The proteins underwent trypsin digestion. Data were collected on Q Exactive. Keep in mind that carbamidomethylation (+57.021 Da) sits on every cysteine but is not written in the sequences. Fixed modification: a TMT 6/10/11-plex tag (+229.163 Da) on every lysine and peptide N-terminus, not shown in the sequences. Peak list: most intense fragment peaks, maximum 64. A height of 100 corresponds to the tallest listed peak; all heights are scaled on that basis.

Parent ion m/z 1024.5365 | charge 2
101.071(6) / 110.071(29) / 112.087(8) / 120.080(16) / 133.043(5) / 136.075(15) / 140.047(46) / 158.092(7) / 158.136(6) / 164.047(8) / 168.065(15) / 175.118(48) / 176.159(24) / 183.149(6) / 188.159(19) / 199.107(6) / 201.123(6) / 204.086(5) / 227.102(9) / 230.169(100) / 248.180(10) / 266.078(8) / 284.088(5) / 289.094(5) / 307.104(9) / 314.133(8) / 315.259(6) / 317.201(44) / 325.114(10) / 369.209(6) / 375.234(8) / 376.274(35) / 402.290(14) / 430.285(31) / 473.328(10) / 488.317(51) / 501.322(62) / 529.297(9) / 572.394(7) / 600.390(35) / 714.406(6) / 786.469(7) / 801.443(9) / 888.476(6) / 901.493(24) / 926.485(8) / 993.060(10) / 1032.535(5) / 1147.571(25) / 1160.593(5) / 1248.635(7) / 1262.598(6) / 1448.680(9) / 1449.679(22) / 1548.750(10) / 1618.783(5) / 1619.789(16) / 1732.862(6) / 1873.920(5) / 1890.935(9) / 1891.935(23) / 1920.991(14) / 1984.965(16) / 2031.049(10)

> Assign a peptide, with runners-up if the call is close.
SIAVWDMQSPTDISLR [99%]

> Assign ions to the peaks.
175.118 → y1
375.234 → y3
488.317 → y4
801.443 → y7
888.476 → y8
1147.571 → y10
1262.598 → y11
1448.680 → y12
1618.783 → y14
317.201 → b1
430.285 → b2
501.322 → b3
600.390 → b4
786.469 → b5
901.493 → b6
1032.535 → b7
1160.593 → b8
158.092 → y1-NH3
402.290 → a2
473.328 → a3
572.394 → a4
199.107 → PT internal
201.123 → IS internal
314.133 → PTD internal
101.071 → immonium Q
112.087 → immonium R-NH3
230.169 → intact tag